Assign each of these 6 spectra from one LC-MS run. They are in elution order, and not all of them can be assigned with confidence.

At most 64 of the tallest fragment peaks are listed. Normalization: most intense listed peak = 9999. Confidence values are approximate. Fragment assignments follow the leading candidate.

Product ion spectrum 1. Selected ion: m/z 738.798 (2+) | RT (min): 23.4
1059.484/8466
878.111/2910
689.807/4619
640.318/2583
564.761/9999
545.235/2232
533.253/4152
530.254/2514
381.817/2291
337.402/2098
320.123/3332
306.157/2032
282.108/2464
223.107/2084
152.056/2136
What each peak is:
533.253,y5
1059.484,y10
530.254,y10++
564.761,y11-H3PO4++
320.123,b3-H3PO4
223.107,a2
689.807,p-H3PO4++
Likeliest peptide: SYS(+79.97)PDGKESPSDK [very likely]
Monoisotopic mass: 1475.5817 Da | Cleavages seen: 2 of 12 | From protein: Matrin-3 (MATR3, P43243)

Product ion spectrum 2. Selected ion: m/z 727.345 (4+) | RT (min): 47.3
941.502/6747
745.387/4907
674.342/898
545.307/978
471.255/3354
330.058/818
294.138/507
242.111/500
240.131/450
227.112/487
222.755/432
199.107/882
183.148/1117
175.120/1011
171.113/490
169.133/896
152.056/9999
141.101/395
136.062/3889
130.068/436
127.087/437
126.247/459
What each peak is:
175.120,y1 +R
545.307,y4 +QIE
674.342,y5 +E
745.387,y6 +A
941.502,y8 +PV
471.255,y8++
171.113,internal-VA
199.107,internal-PT
Likeliest peptide: MAPTPIPTRS(+79.97)PSDSSTASTPVAEQIER [long shot]; or MAPT(+79.97)PIPTRSPSDSSTASTPVAEQIER [long shot]; or MAPTPIPTRSPSDSSTAST(+79.97)PVAEQIER [long shot]
Too few site-determining ions to place the modification firmly.

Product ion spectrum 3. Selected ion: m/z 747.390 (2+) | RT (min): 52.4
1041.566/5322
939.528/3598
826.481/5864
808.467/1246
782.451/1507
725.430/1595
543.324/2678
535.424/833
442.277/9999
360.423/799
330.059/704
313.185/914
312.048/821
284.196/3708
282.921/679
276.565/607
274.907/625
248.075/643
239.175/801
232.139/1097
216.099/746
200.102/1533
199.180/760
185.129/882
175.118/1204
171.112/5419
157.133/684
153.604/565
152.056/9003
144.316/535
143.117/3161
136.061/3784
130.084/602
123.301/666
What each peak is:
175.118,y1 +R
232.139,y2 +G
442.277,y4 +PL
543.324,y5 +T
171.112,b2 +AV
284.196,b3 +L
725.430,y7-H3PO4
826.481,y8-H3PO4
1041.566,y10-H3PO4
143.117,a2
157.133,internal-LA-CO
185.129,internal-LA
216.099,internal-SQ
Likeliest peptide: AVLASQTS(+79.97)LTPLGR [very likely]
Monoisotopic mass: 1492.7651 Da | Cleavages seen: 6 of 13 | From protein: Syntaxin-binding protein 4 (STXBP4, Q6ZWJ1)

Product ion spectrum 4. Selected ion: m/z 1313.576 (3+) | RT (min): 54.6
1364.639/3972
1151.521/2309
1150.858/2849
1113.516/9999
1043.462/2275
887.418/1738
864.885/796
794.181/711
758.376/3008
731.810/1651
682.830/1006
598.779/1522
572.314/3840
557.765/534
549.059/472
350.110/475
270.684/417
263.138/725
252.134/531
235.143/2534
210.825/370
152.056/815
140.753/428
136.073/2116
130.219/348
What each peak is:
572.314,y5
758.376,y7 +GE
887.418,y8 +E
1113.516,y10 +PE
731.810,y13++ +PAT(+79.97)
263.138,b2 +YV
598.779,y11-H3PO4++
1364.639,y13-H3PO4
682.830,y13-H3PO4++
235.143,a2
350.110,internal-PAT(+79.97)
136.073,imm Y
Likeliest peptide: YVEPPEM(+15.99)IGPMRPEQFSDEVEPAT(+79.97)PEEGEPATQR [long shot]; or YVEPPEMIGPM(+15.99)RPEQFSDEVEPAT(+79.97)PEEGEPATQR [long shot]
Too few site-determining ions to place the modification firmly.

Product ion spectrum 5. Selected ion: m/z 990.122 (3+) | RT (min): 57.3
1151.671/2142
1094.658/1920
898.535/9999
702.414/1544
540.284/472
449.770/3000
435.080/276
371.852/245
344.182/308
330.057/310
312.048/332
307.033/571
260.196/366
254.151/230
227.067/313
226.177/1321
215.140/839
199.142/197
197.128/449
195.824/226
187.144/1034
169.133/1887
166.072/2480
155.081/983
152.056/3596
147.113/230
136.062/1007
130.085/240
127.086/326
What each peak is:
147.113,y1 +K
260.196,y2 +L
702.414,y7
898.535,y9 +PV
449.770,y9++
1094.658,y11 +PV
1151.671,y12 +G
215.140,b2 +TL
344.182,b3 +E
130.085,y1-NH3
197.128,b2-H2O
187.144,a2
127.086,internal-GP-CO
155.081,internal-GP
254.151,internal-GPV
Likeliest peptide: TLENS(+79.97)PISSC(+57.02)DTSDTEGPVPVNSAAVLK [toss-up]; or TLENSPIS(+79.97)SC(+57.02)DTSDTEGPVPVNSAAVLK [long shot]; or TLENSPISSC(+57.02)DTS(+79.97)DTEGPVPVNSAAVLK [long shot]; or TLENSPISS(+79.97)C(+57.02)DTSDTEGPVPVNSAAVLK [long shot]
Too few site-determining ions to place the modification firmly.

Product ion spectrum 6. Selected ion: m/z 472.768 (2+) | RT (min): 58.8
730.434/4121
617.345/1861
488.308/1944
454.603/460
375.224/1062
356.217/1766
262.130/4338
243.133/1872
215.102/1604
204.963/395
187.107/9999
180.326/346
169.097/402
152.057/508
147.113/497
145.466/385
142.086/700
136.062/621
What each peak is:
147.113,y1 +K
375.224,y3 +DI
488.308,y4 +I
243.133,b2 +LE
Likeliest peptide: LEVDIDIK [likely]

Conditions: In terms of species, the sample is from Homo sapiens. Conditions of this sample: material: cancer cell line. Enzymatic digestion was performed using trypsin. Which instrument? Q Exactive Plus.